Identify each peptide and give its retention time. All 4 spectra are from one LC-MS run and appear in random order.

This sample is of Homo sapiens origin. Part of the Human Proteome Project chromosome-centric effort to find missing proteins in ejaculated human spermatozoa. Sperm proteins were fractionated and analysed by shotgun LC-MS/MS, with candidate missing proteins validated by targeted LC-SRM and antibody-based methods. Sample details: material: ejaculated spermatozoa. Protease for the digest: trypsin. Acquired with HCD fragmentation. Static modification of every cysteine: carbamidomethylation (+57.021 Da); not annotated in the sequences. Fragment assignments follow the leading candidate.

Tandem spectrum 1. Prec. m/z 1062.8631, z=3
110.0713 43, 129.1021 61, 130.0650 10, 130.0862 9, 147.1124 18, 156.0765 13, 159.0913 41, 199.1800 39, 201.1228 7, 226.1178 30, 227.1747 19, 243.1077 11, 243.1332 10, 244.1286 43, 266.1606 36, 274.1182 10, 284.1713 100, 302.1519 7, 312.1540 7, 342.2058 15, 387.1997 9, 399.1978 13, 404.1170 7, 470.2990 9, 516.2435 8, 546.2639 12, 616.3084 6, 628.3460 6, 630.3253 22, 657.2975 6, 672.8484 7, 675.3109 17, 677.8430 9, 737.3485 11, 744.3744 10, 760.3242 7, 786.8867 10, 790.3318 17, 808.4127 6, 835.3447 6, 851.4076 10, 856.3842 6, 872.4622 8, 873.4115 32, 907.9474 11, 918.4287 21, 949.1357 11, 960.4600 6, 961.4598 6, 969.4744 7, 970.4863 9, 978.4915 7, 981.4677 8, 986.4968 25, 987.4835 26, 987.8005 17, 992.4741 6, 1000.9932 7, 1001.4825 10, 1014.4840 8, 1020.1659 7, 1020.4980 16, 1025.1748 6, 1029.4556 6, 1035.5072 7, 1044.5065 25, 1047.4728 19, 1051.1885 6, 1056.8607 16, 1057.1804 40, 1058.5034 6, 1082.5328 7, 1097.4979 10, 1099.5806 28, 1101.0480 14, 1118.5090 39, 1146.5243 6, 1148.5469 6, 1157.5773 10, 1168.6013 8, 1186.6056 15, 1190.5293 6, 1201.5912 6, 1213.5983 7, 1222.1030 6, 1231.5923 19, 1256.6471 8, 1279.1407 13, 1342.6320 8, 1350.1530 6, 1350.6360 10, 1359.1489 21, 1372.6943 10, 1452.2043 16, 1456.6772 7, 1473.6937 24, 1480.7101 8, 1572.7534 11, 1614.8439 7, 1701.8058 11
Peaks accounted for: 147.1124 y1 +K; 284.1713 y2 +H; 399.1978 y3 +D; 546.2639 y4 +F; 675.3109 y5 +E; 790.3318 y6 +D; 918.4287 y7 +K; 1047.4728 y8 +E; 1118.5090 y9 +A; 1231.5923 y10 +L; 616.3084 y10²⁺; 1473.6937 y12 +NQ; 737.3485 y12²⁺; 1572.7534 y13 +V; 786.8867 y13²⁺; 1701.8058 y14 +E; 851.4076 y14²⁺; 907.9474 y15²⁺ +L; 1000.9932 y16²⁺ +W; 1044.5065 y17²⁺ +S; 1101.0480 y18²⁺ +L; 1157.5773 y19²⁺ +L; 1222.1030 y20²⁺ +E; 1279.1407 y21²⁺ +N; 1359.1489 y22²⁺ +C; 949.1357 y23³⁺ +K; 1480.7101 y24²⁺ +D; 1025.1748 y25³⁺ +L; 227.1747 b2 +IL; 342.2058 b3 +D; 470.2990 b4 +K; 630.3253 b5 +C; 744.3744 b6 +N; 873.4115 b7 +E; 986.4968 b8 +L; 1099.5806 b9 +L; 1186.6056 b10 +S; 1372.6943 b11 +W; 1614.8439 b13 +LE; 978.4915 b16²⁺ +VNQ; 1256.6471 b21²⁺; 1452.2043 b24²⁺ +EFD; 129.1021 y1-H2O; 130.0862 y1-NH3; 266.1606 y2-H2O; 657.2975 y5-H2O; 1029.4556 y8-H2O; 1213.5983 y10-H2O; 1342.6320 y11-NH3; 1456.6772 y12-NH3; 992.4741 y16-NH3²⁺; 1035.5072 y17-H2O²⁺; 1350.1530 y22-H2O²⁺; 1350.6360 y22-NH3²⁺; 856.3842 b7-NH3; 969.4744 b8-NH3; 1168.6013 b10-H2O; 677.8430 b11-H2O²⁺; 199.1800 a2; 1056.8607 precursor-H2O³⁺; 1057.1804 precursor-NH3³⁺; 201.1228 int LS; 243.1077 int NQ; 243.1332 int EL; 244.1286 int DK; 274.1182 int SW; 387.1997 int LSW; 516.2435 int SWLE; 110.0713 Imm-H; 159.0913 Imm-W
Candidate peptides: {"ILDKCNELLSWLEVNQLAEKDEFDHK": "99%"}
Recorded at 69.1 min

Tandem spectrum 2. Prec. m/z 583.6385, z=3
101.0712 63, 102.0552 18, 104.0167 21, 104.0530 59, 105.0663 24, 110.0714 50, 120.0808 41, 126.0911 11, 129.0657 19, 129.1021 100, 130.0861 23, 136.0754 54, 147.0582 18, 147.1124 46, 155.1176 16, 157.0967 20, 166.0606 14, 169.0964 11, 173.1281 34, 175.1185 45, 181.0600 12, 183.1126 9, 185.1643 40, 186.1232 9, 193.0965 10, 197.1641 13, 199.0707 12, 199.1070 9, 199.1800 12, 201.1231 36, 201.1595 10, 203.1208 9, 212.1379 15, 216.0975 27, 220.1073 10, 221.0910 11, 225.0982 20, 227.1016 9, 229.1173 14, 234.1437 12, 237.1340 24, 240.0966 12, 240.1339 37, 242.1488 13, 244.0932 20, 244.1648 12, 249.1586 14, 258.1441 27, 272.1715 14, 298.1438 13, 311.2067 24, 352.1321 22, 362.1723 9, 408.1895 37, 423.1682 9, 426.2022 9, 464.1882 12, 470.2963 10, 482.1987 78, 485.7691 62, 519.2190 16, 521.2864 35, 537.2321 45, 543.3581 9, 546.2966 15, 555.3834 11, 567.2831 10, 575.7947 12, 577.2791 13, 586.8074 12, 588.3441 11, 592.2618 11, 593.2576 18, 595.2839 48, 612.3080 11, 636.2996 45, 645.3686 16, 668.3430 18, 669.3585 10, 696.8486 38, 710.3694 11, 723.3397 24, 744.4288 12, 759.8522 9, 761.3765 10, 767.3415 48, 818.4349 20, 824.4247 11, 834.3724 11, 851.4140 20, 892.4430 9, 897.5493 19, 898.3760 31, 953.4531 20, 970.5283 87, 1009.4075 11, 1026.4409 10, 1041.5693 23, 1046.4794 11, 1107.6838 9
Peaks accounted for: 175.1185 y1 +R; 546.2966 y4 +KNE; 645.3686 y5 +V; 744.4288 y6 +V; 970.5283 y8 +PE; 485.7691 y8²⁺; 1041.5693 y9 +A; 521.2864 y9²⁺; 586.8074 y10²⁺ +M; 668.3430 y11²⁺ +Y; 696.8486 y12²⁺ +G; 157.0967 b2 +VG; 258.1441 b3 +T; 240.1339 b3-H2O; 129.1021 a2; 352.1321 int GYM; 423.1682 int GYMA; 102.0552 Imm-E; 104.0530 Imm-M; 136.0754 Imm-Y
Candidate peptides: {"VGTVGYMAPEVVKNER": "99%"}
Recorded at 42.3 min

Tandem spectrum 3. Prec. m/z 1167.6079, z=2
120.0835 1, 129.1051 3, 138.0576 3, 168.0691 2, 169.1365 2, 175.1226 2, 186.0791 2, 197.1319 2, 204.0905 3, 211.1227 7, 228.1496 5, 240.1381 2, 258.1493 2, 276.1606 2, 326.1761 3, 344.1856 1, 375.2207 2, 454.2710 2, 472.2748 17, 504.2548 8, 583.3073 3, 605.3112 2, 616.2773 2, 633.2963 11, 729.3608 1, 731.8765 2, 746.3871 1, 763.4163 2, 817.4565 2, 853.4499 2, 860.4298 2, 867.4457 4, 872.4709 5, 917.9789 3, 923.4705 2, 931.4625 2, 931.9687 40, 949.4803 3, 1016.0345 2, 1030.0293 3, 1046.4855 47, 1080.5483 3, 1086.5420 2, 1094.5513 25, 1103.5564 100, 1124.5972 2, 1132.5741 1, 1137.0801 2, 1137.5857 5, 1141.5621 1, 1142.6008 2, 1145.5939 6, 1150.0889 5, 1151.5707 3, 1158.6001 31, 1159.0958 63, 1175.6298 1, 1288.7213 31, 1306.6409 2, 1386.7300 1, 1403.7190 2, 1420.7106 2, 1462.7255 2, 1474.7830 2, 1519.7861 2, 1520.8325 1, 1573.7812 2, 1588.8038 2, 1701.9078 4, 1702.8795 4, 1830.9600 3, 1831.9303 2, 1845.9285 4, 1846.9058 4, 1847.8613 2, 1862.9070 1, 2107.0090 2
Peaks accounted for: 276.1606 y2 +EK; 472.2748 y4 +PV; 872.4709 y8; 1175.6298 y10 +FR; 1288.7213 y11 +L; 1474.7830 y13 +AD; 1588.8038 y14 +N; 1701.9078 y15 +L; 1830.9600 y16 +E; 228.1496 b2 +AR; 375.2207 b3 +F; 504.2548 b4 +E; 633.2963 b5 +E; 746.3871 b6 +L; 860.4298 b7 +N; 931.4625 b8 +A; 1046.4855 b9 +D; 1306.6409 b11 +LF; 1462.7255 b12 +R; 731.8765 b12²⁺; 1519.7861 b13 +G; 867.4457 b15²⁺ +TL; 1862.9070 b16 +E; 931.9687 b16²⁺; 1030.0293 b18²⁺ +PV; 1094.5513 b19²⁺ +E; 258.1493 y2-H2O; 454.2710 y4-H2O; 583.3073 y5-H2O; 1386.7300 y12-NH3; 211.1227 b2-NH3; 616.2773 b5-NH3; 729.3608 b6-NH3; 1141.5621 b10-H2O; 1845.9285 b16-NH3; 923.4705 b16-NH3²⁺; 1158.6001 precursor-H2O²⁺; 1159.0958 precursor-NH3²⁺; 120.0835 Imm-F
Candidate peptides: {"ARFEELNADLFRGTLEPVEK": "99%"}
Recorded at 62.9 min

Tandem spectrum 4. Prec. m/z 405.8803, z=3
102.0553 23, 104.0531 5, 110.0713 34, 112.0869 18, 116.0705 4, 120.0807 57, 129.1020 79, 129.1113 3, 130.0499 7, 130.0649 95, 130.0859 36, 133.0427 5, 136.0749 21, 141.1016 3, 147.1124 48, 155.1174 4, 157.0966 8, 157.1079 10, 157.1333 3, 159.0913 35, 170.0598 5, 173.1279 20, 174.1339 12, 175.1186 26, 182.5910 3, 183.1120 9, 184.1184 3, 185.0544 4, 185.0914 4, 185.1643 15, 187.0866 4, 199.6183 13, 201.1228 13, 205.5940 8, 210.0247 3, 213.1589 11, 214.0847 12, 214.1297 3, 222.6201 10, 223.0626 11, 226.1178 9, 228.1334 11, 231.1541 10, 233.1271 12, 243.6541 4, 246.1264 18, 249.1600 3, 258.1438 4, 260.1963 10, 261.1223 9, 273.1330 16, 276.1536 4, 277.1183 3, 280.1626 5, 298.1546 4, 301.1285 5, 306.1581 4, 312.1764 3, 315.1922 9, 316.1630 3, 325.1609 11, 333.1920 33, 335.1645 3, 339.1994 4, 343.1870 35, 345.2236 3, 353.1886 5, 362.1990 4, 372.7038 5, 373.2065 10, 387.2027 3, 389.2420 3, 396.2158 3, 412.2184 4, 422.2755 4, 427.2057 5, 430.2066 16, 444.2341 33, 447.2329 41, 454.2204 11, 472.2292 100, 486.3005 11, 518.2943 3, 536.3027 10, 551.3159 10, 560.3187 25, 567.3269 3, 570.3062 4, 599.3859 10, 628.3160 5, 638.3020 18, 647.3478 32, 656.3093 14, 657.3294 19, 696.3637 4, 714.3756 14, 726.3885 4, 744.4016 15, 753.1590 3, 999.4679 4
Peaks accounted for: 147.1124 y1 +K; 333.1920 y2 +W; 447.2329 y3 +N; 560.3187 y4 +L; 647.3478 y5 +S; 744.4016 y6 +P; 372.7038 y6²⁺; 343.1870 b2 +RW; 472.2292 b3 +E; 656.3093 b5 +PS; 129.1020 y1-H2O; 130.0859 y1-NH3; 316.1630 y2-NH3; 430.2066 y3-NH3; 726.3885 y6-H2O; 454.2204 b3-H2O; 638.3020 b5-H2O; 129.1113 a1; 315.1922 a2; 444.2341 a3; 628.3160 a5; 412.2184 int PSLN; 102.0553 Imm-E; 112.0869 Imm-R-NH3; 159.0913 Imm-W
Candidate peptides: {"RWEPSLNWK": "99%"}
Recorded at 51.0 min